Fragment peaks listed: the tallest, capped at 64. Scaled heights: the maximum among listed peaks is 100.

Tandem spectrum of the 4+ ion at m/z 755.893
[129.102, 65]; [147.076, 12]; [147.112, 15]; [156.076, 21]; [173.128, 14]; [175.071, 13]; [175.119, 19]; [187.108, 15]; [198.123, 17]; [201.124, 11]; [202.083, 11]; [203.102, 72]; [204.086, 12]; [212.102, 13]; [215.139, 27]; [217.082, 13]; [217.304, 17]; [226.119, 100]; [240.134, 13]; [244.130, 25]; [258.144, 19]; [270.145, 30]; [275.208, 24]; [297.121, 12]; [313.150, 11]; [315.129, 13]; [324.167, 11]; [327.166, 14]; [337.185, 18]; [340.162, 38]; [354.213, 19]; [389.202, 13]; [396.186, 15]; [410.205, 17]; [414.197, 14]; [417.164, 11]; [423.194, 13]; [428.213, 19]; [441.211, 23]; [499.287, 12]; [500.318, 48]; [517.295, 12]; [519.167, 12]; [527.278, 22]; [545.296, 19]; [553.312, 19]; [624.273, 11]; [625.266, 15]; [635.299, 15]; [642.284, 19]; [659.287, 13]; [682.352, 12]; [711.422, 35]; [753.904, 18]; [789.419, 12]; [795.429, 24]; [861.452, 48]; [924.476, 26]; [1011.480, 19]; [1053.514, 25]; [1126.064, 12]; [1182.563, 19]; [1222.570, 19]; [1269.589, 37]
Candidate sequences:
1) SSITGVPQNTSNIGSAPSRPQTEPNPQKK: high
Modified residues: none
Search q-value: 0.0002
Protein: ENTH domain-containing protein C19F8.03c (ALT_4461, A0AAN6BRN7)
Order not fixed by the main ion series: I3-T4, G5-V6, P7-Q8, N9-I13, G14-S15, P17-E23, P24-N25, P26-Q27
Fragment ions:
[129.102, 65] "y1-H2O"; [147.076, 12] "a2"; [147.112, 15] "y1"; [156.076, 21] "n/a"; [173.128, 14] "n/a"; [175.071, 13] "b2"; [175.119, 19] "n/a"; [187.108, 15] "n/a"; [198.123, 17] "n/a"; [201.124, 11] "n/a"; [202.083, 11] "n/a"; [203.102, 72] "n/a"; [204.086, 12] "n/a"; [212.102, 13] "n/a"; [215.139, 27] "n/a"; [217.082, 13] "n/a"; [217.304, 17] "n/a"; [226.119, 100] "n/a"; [240.134, 13] "internal TGV-H2O"; [244.130, 25] "n/a"; [258.144, 19] "internal TGV"; [270.145, 30] "b3-H2O"; [275.208, 24] "y2"; [297.121, 12] "n/a"; [313.150, 11] "internal GSAP"; [315.129, 13] "n/a"; [324.167, 11] "n/a"; [327.166, 14] "internal PQT"; [337.185, 18] "n/a"; [340.162, 38] "internal PQN"; [354.213, 19] "internal PQK"; [389.202, 13] "b4"; [396.186, 15] "n/a"; [410.205, 17] "n/a"; [414.197, 14] "n/a"; [417.164, 11] "n/a"; [423.194, 13] "n/a"; [428.213, 19] "b5-H2O"; [441.211, 23] "internal PQNT"; [499.287, 12] "n/a"; [500.318, 48] "y4"; [517.295, 12] "a6"; [519.167, 12] "n/a"; [527.278, 22] "b6-H2O"; [545.296, 19] "b6"; [553.312, 19] "n/a"; [624.273, 11] "n/a"; [625.266, 15] "n/a"; [635.299, 15] "n/a"; [642.284, 19] "internal PQNTSN"; [659.287, 13] "n/a"; [682.352, 12] "n/a"; [711.422, 35] "y6"; [753.904, 18] "y13++"; [789.419, 12] "y14++"; [795.429, 24] "n/a"; [861.452, 48] "y16++"; [924.476, 26] "y8-NH3"; [1011.480, 19] "n/a"; [1053.514, 25] "n/a"; [1126.064, 12] "y21++"; [1182.563, 19] "n/a"; [1222.570, 19] "n/a"; [1269.589, 37] "n/a"
Probably co-isolated: SGVSEEELESYKR/2 at m/z 756.86, with y1 175.12, b3 244.13, y5 682.35, y6 795.43, y8 1053.51, y9 1182.56, y10 1269.59

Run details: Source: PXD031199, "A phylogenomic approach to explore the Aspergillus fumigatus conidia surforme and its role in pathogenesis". The sample: material: conidial surface peptides (trypsin shaving); medium: potato dextrose agar. The peptides result from digestion with trypsin. Measurements were performed with Q Exactive HF as the instrument.